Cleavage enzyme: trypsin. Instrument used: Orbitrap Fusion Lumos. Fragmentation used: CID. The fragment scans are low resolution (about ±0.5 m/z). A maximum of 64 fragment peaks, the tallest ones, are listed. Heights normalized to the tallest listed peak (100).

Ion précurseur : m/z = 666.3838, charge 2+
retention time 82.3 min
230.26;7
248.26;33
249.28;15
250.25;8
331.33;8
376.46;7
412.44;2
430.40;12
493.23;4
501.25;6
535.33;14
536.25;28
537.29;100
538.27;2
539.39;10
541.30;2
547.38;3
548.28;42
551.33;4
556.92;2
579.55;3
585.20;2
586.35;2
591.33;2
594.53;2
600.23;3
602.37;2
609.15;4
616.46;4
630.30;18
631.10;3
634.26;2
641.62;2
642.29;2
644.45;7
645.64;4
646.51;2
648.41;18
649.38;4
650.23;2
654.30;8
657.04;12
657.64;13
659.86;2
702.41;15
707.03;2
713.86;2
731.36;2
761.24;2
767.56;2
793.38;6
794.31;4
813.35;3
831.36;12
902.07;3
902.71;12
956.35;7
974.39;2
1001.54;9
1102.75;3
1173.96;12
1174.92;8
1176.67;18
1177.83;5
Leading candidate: [TMT6plex]-TVAEYYK[TMT6plex] (0.99)
Modified residues: a TMT 6/10/11-plex tag on the N-terminus and a TMT 6/10/11-plex tag on K7; Formula: C57[13C]8H100N10[15N]2O17; Precursor mass error: -0.6 ppm; Matched intensity: 25%; Backbone bonds with an ion: 6 of 6; Observed mass: 1330.753 Da
Peak assignments: 630.30 b_4+, 702.41 y_3+, 657.64 p-H2O++, 902.71 y_5+, 831.36 y_4+, 430.40 b_2+, 539.39 y_2+, 1001.54 y_6+, 331.33 b_1+, 956.35 b_6+, 376.46 y_1+, 793.38 b_5+, 794.31 b_5+ isotope, 631.10 b_4+ isotope, 813.35 y_4-H2O+, 602.37 a_4+